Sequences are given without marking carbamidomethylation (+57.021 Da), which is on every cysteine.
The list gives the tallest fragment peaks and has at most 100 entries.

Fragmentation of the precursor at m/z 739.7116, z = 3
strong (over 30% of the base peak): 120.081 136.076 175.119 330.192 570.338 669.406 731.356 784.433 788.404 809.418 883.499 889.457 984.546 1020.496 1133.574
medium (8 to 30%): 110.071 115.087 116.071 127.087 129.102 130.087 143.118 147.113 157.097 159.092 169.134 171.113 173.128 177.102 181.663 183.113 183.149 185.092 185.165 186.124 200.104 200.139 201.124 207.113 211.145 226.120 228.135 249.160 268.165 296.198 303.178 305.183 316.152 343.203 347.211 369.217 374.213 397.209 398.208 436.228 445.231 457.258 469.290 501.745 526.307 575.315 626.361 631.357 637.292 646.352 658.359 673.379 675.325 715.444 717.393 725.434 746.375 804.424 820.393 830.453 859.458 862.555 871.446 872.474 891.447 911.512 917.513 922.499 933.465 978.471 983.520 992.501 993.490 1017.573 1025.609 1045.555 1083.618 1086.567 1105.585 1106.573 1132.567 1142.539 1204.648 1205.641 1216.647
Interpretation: AVGFVGSSDIAQYIYAGAAATGK
Chance of being right: 99%
Next best: -
Mods: none | Formula: C100H153N25O32 | Calculated monoisotopic mass: 2216.1113 Da | Mass error: +0.7 ppm | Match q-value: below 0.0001 | Protein's organism: Mycobacterium tuberculosis
Matched peaks: 147.11: y1 +K; 305.18: y3 +TG; 575.32: y7; 646.35: y8 +A; 809.42: y9 +Y; 922.50: y10 +I; 171.11: b2 +AV; 228.14: b3 +G; 820.39: b9; 933.47: b10 +I; 1132.57: b12 +AQ; 129.10: y1-18; 130.09: y1-17; 186.12: y2-18; 143.12: a2; 200.14: a3; 120.08: imm(F); 136.08: imm(Y)

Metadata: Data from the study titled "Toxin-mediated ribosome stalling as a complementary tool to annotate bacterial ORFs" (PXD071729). Organism of origin: Mycobacterium tuberculosis H37Rv. enzyme=trypsin. Recorded on Orbitrap Eclipse.